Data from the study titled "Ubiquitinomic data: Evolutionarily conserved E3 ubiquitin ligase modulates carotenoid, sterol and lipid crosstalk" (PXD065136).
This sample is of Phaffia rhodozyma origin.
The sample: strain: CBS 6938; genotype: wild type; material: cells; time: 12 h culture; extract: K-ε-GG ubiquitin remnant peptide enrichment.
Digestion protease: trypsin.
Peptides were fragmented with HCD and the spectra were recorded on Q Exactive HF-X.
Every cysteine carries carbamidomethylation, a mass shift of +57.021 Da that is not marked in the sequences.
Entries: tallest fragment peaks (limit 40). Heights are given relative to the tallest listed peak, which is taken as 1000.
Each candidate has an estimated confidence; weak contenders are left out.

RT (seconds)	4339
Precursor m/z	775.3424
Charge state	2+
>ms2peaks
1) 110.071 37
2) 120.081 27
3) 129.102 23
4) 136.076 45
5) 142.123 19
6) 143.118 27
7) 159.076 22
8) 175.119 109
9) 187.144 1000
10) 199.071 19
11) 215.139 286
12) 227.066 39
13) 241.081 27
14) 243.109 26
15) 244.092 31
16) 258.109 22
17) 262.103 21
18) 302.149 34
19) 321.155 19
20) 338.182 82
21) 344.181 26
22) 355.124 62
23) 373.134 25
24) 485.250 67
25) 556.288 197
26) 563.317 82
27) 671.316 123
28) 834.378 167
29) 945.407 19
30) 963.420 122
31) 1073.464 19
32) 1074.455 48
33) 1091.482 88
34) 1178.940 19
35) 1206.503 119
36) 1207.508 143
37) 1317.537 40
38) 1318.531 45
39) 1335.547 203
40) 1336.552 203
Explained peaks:
175.119  y1
338.182  y2
485.250  y3
556.288  y4
671.316  y5
834.378  y6
963.420  y7
1091.482  y8
1206.503  y9
1335.547  y10
215.139  b2
344.181  b3
321.155  y2-NH3
945.407  y7-H2O
1073.464  y8-H2O
1074.455  y8-NH3
1317.537  y10-H2O
1318.531  y10-NH3
187.144  a2
244.092  DQ internal
258.109  QE internal
355.124  EDQ-H2O internal
373.134  EDQ internal
120.081  imm F
136.076  imm Y
1207.508  y9 13C
1336.552  y10 13C
Top hit: TIEDQEYDAFYR
Posterior probability: 0.99
Runners-up: nothing close
Formula: C69H96N16O25
Mass error: -1.9 ppm
Bonds covered: 10 of 11
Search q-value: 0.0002
Measured neutral mass: 1548.670 Da
Order not shown by the fragments: T1-I2